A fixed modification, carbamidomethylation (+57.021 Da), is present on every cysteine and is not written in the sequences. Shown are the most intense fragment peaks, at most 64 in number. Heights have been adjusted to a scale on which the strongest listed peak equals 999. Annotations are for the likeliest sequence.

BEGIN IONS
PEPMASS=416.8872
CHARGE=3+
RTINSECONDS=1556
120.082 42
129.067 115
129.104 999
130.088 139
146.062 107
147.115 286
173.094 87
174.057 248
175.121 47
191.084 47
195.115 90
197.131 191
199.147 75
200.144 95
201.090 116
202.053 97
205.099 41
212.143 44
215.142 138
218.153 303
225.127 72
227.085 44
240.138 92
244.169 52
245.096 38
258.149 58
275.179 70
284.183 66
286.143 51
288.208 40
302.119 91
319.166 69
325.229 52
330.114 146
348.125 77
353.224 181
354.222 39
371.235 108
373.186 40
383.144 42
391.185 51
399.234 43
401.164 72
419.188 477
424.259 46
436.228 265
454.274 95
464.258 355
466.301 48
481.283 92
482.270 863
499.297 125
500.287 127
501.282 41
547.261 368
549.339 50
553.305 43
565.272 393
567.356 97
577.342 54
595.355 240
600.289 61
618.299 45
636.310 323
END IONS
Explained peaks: 129.104: y1-H2O | 130.088: y1-NH3 | 147.115: y1 | 173.094: AE-CO internal | 200.144: y2-H2O | 201.090: AE internal | 215.142: a2 | 218.153: y2 | 225.127: b2-H2O | 240.138: KE-H2O internal | 258.149: KE internal | 330.114: EW(diox)-H2O internal | 348.125: EW(diox) internal | 353.224: b3-H2O | 371.235: b3 | 436.228: y3 | 482.270: b4-H2O | 547.261: y4-H2O | 565.272: y4 | 595.355: b5-H2O | 618.299: y5-H2O | 636.310: y5
Best candidate: ELKEIAEW(diox)AK - fairly confident, 90%
Elemental formula: C56H89N13O19 | Theoretical neutral mass: 1247.6398 Da | Error: +0.0 ppm | Backbone bonds with an ion: 6 of 9 | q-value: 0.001 | From protein: N-acetyl sugar amidotransferase (HMPREF0397_1941, D5RFF6) | Protein positions: 44-53 | Organism: Fusobacterium nucleatum | Measured neutral mass: 1247.640 Da | Stretches of unproven order: E1-K3, E4-I5

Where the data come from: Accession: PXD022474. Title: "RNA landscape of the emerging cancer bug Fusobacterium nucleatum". Species sampled: Fusobacterium nucleatum subsp. nucleatum ATCC 23726. Recorded for this sample: strain: ATCC 23726. Digestion of the proteins employed trypsin. Acquired on Orbitrap Fusion with HCD.